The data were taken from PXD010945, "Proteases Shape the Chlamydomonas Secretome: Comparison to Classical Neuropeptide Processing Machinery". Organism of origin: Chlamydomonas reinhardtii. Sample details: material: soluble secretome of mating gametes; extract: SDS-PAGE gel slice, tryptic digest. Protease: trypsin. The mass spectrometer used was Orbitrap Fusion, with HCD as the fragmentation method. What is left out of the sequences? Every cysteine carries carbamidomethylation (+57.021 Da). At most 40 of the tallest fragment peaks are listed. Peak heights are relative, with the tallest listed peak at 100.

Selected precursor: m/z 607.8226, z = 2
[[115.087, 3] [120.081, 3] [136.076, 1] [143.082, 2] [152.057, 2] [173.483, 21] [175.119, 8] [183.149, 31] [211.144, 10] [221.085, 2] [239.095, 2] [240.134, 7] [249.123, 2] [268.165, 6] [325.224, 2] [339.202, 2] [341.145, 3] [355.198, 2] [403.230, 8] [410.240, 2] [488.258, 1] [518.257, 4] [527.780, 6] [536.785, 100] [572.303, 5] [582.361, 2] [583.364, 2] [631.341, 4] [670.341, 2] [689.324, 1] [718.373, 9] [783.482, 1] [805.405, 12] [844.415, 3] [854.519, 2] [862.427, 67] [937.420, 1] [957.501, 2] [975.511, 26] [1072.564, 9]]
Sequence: AAPLGSSLDLDR
P(correct): 99%
Lower-ranked matches: none
Molecular formula: C51H87N15O19
Precursor mass error: +0.3 ppm
Matched intensity: 87%
Taxon: Chlamydomonas reinhardtii
Precursor neutral mass: 1213.631 Da
Peak identities: 175.12 -> y1 | 403.23 -> y3 | 518.26 -> y4 | 631.34 -> y5 | 718.37 -> y6 | 805.41 -> y7 | 862.43 -> y8 | 975.51 -> y9 | 488.26 -> y9 2+ | 1072.56 -> y10 | 536.79 -> y10 2+ | 572.30 -> y11 2+ | 143.08 -> b2 | 240.13 -> b3 | 410.24 -> b5 | 844.42 -> y8-H2O | 957.50 -> y9-H2O | 527.78 -> y10-H2O 2+ | 115.09 -> a2 | 183.15 -> internal PL-CO | 211.14 -> internal PL | 268.17 -> internal PLG | 339.20 -> internal APLG | 355.20 -> internal PLGS